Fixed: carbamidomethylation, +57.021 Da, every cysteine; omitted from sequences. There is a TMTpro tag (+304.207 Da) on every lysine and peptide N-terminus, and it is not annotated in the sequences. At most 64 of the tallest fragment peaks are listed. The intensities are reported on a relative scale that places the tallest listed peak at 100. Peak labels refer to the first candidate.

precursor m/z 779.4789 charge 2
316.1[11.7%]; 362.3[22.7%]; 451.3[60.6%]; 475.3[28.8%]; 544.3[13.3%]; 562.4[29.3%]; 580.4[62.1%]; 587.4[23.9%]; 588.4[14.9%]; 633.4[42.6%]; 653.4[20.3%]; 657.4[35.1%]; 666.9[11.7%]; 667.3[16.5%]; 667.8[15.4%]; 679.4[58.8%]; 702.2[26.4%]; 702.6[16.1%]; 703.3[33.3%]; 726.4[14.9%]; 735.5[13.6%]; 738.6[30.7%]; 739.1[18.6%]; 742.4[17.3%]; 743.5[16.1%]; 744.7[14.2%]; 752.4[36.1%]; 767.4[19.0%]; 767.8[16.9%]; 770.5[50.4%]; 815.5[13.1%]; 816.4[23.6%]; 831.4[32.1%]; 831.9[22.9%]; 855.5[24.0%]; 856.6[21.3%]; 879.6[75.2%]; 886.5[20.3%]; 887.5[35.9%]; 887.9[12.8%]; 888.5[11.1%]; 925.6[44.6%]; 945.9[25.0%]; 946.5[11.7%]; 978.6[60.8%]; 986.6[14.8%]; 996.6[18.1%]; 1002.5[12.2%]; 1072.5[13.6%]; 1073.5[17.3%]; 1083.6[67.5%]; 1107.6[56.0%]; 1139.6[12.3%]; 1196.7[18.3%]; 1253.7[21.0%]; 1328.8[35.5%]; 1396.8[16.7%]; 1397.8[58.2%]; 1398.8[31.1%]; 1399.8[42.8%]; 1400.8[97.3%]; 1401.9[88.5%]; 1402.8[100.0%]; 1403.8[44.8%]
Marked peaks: y1 +K = 451.3; y2 +E = 580.4; y3 +V = 679.4; y5 +FV = 925.6; y6 +A = 996.6; y7 +S = 1083.6; y8 +I = 1196.7; b1 +G = 362.3; b2 +I = 475.3; b3 +S = 562.4; b4 +A = 633.4; b6 +FV = 879.6; b7 +V = 978.6; b8 +E = 1107.6; b3-18 = 544.3; prec-18^2 = 770.5
Sequence: GISAFVVEK (0.99)
Mods: only the fixed ones | Elemental formula: C60[13C]14H122N12[15N]4O19 | Theoretical neutral mass: 1556.9423 Da | Mass error: +0.6 ppm | Intensity explained: 36% | Backbone bonds with an ion: 7 of 8 | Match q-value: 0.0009 | Order not fixed by the main ion series: F5-V6

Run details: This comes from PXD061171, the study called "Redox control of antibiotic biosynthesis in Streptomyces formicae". The biological material was derived from Streptomyces formicae. Recorded for this sample: material: whole-cell biomass; medium: SFM agar; time: 5 days growth. Digestion was done with trypsin. Instrument used: Orbitrap Eclipse. Fragmentation used: CID. MS2 resolution: low (0.5 m/z tolerance).